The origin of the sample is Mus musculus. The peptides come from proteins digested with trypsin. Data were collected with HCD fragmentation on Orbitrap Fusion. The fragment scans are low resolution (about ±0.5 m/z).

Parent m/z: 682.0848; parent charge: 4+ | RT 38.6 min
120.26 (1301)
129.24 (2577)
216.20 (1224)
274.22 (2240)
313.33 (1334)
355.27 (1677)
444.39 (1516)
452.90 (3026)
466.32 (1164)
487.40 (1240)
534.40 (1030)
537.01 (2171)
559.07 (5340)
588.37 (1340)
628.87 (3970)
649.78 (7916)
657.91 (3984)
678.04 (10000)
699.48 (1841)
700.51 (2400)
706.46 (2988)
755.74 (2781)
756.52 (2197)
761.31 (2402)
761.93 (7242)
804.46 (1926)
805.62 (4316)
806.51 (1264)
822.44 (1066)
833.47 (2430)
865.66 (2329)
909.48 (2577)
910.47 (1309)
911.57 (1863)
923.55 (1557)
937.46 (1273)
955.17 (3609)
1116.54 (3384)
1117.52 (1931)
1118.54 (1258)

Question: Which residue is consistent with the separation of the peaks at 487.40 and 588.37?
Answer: The gap is 100.97, which matches threonine (T), residue mass 101.05.

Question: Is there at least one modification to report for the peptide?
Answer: No.

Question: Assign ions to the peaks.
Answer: 559.07: y10++; 805.62: b15++; 1116.54: y10; 452.90: y8++; 755.74: b14++ or y21-H2O+++; 129.24: y1-H2O; 833.47: y23+++; 700.51: y13++; 865.66: y24+++; 537.01: y15+++; 1117.52: y10 M+1; 804.46: y15++ or y22+++; 911.57: b17++; 444.39: b4; 588.37: y5; 120.26: imm(F); 487.40: y4; 822.44: b23+++

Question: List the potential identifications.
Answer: {"MPSKPGEDFEHAALVPDTSKTPQDK": 0.99}